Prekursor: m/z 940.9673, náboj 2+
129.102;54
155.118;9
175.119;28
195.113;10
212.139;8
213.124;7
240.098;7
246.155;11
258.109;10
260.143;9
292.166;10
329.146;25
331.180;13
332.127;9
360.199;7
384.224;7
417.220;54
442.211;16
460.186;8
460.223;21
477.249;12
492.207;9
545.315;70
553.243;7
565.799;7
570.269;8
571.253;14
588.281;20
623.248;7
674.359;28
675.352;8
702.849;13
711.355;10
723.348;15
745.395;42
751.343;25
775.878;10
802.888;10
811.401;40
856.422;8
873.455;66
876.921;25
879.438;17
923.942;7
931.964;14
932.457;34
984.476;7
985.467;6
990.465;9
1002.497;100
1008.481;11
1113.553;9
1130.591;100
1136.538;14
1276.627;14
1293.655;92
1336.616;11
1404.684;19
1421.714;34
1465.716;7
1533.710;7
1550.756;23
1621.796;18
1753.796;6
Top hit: KMAEQYKEQAEKGNAR
Estimated probability: 99%
PTMs: none
Formula: C78H129N25O27S
Mass error: -0.5 ppm
Intensity explained: 87%
Residues whose order the peaks leave open: none
Fragment assignments: y1 175.119; int(EQ-H2O) 240.098; y2 246.155; int(EQ) 258.109; b2 260.143; int(YK) 292.166; int(AEQ) 329.146; b3 331.180; int(MAE) 332.127; y3 360.199; y4 417.220; b4-H2O 442.211; int(MAEQ) 460.186; b4 460.223; int(AEQY) 492.207; y5 545.315; y10++ 565.799; b5-H2O 570.269; b5-NH3 571.253; b5 588.281; y6 674.359; y12-NH3++ 702.849; y12++ 711.355; a6 723.348; y7 745.395; b6 751.343; y13++ 775.878; y14-NH3++ 802.888; y14++ 811.401; y8-NH3 856.422; y8 873.455; y15++ 876.921; b7 879.438; p-H2O++ 931.964; p-NH3++ 932.457; y9-NH3 985.467; b8-H2O 990.465; y9 1002.497; b8 1008.481; y10 1130.591; b9 1136.538; y11-NH3 1276.627; y11 1293.655; b11 1336.616; y12-NH3 1404.684; y12 1421.714; y13 1550.756; y14 1621.796

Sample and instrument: Taxon: Homo sapiens. Conditions of this sample: clinical group: histologically normal; time: adult; material: gallbladder; extract: basic reversed-phase peptide fractionation; method: basic reversed-phase fractionation, LTQ Orbitrap Elite; fraction: 15. The sample was digested using trypsin. The peptide ions were fragmented by HCD.